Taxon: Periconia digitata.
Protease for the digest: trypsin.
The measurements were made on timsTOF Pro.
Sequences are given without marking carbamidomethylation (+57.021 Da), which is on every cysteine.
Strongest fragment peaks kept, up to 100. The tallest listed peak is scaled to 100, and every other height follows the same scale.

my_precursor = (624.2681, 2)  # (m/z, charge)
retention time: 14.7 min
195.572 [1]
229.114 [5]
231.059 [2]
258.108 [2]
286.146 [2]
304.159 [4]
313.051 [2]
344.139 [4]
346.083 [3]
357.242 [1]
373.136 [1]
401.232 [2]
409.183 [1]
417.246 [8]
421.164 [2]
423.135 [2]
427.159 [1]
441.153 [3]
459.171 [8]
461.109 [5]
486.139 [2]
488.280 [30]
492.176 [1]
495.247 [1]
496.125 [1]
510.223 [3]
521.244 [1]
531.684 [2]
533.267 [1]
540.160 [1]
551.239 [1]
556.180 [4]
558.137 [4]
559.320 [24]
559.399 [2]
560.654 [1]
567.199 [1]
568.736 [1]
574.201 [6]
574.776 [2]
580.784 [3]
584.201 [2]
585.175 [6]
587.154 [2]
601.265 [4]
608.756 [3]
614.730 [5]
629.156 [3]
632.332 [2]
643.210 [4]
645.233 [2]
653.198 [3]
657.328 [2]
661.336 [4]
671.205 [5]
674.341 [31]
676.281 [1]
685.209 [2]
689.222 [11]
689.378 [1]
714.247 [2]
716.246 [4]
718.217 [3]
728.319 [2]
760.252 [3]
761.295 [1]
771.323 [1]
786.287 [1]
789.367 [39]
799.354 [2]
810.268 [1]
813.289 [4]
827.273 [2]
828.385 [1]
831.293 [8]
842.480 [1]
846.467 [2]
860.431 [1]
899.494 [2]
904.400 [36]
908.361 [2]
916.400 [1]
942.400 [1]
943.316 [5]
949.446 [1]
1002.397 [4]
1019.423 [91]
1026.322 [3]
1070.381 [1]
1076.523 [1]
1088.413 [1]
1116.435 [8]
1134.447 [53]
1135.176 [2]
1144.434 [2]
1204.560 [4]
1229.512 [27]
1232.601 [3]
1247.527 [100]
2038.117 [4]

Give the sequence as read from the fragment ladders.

Precursor m/z 624.2681 at 2+ works out to 1246.522 Da neutral mass.

y series from the C-terminal end, starting value H2O + H+ (19.018):
y2 304.159: +285.141 = a gap that fits E + R, or V + W (order open)
y3 417.246: +113.087 = L/I
y4 488.280: +71.034 = A
y5 559.320: +71.040 = A
y6 674.341: +115.021 = D
y7 789.367: +115.026 = D
y8 904.400: +115.033 = D
y9 1019.423: +115.023 = D
y10 1134.447: +115.024 = D
End of the y ladder to MH+: 113.08 = L/I

The b series is read from the N-terminus and starts from a proton (1.007):
b2 229.114: +228.107 = a gap that fits D + L/I, or E + V, or M + P (order open)
b3 344.139: +115.025 = D
b4 459.171: +115.032 = D
b5 574.201: +115.030 = D
b6 689.222: +115.021 = D
b7 760.252: +71.030 = A
b8 831.293: +71.041 = A
Going from the last b ion to the whole peptide (MH+ minus water): 398.23 = an unresolved gap

These steps get as far as LDDDDDAAL<285.141>, leaving the gaps open. Mass does not tell L from I, so L stands for either.

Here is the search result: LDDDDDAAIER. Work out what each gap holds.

Gap 285.141 -> ER (285.144)
Whole peptide: calculated 1246.531 Da, measured 1246.522.

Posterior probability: 99%
Ion assignments:
m/z 304.159: y2
m/z 417.246: y3
m/z 488.280: y4
m/z 559.320: y5
m/z 674.341: y6
m/z 789.367: y7
m/z 904.400: y8
m/z 1019.423: y9
m/z 510.223: y9++
m/z 1134.447: y10
m/z 229.114: b2
m/z 344.139: b3
m/z 459.171: b4
m/z 574.201: b5
m/z 689.222: b6
m/z 760.252: b7
m/z 831.293: b8
m/z 286.146: y2-H2O
m/z 657.328: y6-NH3
m/z 1002.397: y9-NH3
m/z 1116.435: y10-H2O
m/z 441.153: b4-H2O
m/z 556.180: b5-H2O
m/z 671.205: b6-H2O
m/z 813.289: b8-H2O
m/z 1247.527: precursor
m/z 231.059: internal DD
m/z 258.108: internal DAA
m/z 346.083: internal DDD
m/z 373.136: internal DDAA
m/z 461.109: internal DDDD